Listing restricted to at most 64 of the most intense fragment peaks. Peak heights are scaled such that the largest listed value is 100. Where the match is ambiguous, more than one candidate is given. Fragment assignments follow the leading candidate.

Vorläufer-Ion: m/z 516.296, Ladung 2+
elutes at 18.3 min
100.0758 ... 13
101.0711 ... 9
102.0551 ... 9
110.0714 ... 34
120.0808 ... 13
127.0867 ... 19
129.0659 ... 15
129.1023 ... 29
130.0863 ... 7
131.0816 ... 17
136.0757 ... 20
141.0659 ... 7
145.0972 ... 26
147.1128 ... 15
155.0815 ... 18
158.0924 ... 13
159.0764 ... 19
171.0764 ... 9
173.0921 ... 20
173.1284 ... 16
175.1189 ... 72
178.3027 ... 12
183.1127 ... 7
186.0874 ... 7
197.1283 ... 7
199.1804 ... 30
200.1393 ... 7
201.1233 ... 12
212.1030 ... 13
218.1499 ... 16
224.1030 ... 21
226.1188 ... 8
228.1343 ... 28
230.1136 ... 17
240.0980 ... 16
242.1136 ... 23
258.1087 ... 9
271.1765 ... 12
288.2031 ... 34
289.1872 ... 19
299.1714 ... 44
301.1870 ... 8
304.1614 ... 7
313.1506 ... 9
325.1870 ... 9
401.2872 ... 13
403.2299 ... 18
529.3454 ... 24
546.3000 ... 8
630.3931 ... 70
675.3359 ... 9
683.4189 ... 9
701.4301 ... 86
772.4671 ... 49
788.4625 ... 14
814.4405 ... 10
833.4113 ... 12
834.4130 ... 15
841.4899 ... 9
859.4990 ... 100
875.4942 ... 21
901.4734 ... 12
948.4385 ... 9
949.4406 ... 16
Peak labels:
- 175.1189: y1
- 288.2031: y2
- 401.2872: y3
- 529.3454: y4
- 630.3931: y5
- 701.4301: y6
- 772.4671: y7
- 859.4990: y8
- 173.0921: b2
- 158.0924: y1-NH3
- 271.1765: y2-NH3
- 683.4189: y6-H2O
- 841.4899: y8-H2O
- 155.0815: b2-H2O
- 242.1136: b3-H2O
- 313.1506: b4-H2O
- 145.0972: a2
- 131.0816: internal SA-CO
- 141.0659: internal SA-H2O
- 159.0764: internal SA
- 212.1030: internal TQ-H2O
- 230.1136: internal TQ
- 101.0711: imm. Q
Proposed peptide: ATSAATQILR (prob. 99%)
Formula: C43H78N14O15 | Calculated monoisotopic mass: 1030.5771 Da | Backbone bonds with an ion: 8 of 9 | From protein: T-complex protein 1 subunit theta (O3P69_003037, A0AAW0UIU6) | Neutral mass: 1030.577 Da

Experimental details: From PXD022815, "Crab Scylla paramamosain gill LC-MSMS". Species sampled: Scylla paramamosain. Proteolysis: trypsin. Instrument: Orbitrap Fusion Lumos (fragmentation by HCD).